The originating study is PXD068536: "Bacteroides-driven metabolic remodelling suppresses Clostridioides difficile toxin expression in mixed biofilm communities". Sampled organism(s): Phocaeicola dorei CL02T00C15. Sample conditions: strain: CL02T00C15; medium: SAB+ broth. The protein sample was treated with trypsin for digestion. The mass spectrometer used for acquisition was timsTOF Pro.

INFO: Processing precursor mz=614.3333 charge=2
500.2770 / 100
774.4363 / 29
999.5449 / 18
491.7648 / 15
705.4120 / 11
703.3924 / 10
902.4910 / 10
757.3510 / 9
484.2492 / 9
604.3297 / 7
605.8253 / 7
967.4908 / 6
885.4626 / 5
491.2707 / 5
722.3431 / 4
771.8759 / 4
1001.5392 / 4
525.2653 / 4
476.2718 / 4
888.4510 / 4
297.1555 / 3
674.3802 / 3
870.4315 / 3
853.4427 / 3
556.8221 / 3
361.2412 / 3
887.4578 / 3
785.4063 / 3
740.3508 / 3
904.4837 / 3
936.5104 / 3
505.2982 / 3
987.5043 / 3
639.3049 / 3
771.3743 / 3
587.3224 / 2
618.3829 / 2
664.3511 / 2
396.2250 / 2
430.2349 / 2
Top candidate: DLPQAVQDTIK (0.99)
Modified residues: none
Elemental formula: C53H90N14O19
Explained intensity: 71%
Backbone bonds with an ion: 8 of 10
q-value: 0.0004
Neutral mass: 1226.652 Da
Fragment matches: 361.2412 y3, 476.2718 y4, 604.3297 y5, 703.3924 y6, 774.4363 y7, 902.4910 y8, 999.5449 y9, 500.2770 y9++, 556.8221 y10++, 525.2653 b5, 885.4626 y8-NH3, 491.2707 y9-H2O++, 491.7648 y9-NH3++, 605.8253 precursor-NH3++, 297.1555 int PQA, 396.2250 int PQAV, 639.3049 int PQAVQD